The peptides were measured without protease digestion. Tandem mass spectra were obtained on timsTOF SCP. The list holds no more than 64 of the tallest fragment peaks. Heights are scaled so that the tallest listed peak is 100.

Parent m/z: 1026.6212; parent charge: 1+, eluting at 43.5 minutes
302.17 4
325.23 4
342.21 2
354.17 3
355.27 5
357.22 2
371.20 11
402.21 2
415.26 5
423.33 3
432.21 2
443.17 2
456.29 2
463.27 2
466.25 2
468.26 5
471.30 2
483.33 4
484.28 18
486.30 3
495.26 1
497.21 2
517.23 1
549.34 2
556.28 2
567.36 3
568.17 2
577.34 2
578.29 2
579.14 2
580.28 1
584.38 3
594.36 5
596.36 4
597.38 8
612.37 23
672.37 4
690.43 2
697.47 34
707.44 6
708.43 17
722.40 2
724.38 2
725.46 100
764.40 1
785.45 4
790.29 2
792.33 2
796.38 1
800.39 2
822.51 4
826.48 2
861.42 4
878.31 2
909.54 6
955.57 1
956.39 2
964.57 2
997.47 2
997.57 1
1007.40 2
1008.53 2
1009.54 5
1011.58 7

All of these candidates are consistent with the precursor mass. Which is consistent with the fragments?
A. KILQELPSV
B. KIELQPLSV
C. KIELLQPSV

Candidate A.

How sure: 99%
Marked peaks: 725.46 b6; 697.47 a6; 612.37 b5; 484.28 ILQE internal; 708.43 b6-NH3; 371.20 LQE internal; 707.44 b6-H2O; 909.54 b8; 594.36 b5-H2O; 415.26 y4; 355.27 b3; 672.37 y6; 785.45 y7; 483.33 b4; 302.17 y3; 822.51 b7; 584.38 a5